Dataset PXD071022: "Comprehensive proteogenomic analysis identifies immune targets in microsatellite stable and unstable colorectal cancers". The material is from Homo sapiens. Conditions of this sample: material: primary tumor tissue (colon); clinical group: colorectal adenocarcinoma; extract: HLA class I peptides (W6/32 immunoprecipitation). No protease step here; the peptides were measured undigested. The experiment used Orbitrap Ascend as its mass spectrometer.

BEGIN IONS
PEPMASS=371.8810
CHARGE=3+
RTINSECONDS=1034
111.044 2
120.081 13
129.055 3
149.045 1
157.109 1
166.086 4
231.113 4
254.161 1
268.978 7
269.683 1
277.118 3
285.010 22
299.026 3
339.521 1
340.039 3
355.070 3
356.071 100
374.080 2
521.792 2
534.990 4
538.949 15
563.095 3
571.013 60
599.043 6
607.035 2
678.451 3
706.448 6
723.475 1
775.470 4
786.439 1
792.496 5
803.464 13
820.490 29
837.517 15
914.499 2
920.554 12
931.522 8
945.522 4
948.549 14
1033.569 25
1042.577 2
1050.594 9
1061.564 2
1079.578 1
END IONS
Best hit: RPKRPANQF
ID confidence: near certain
Modified residues: none; Chemical formula: C49H80N18O12; Mass error: +0.8 ppm; Share of listed intensity explained: 26%; Backbone bonds with an ion: 5 of 8; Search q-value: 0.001
Ions assigned:
mz,ion
166.086,y1+ +F
254.161,b2+ +RP
269.683,b4++ +KR
706.448,b6+ +PA
820.490,b7+ +N
948.549,b8+ +Q
277.118,y2-NH3+
803.464,b7-NH3+
931.522,b8-NH3+
678.451,a6+
792.496,a7+
920.554,a8+
120.081,imm F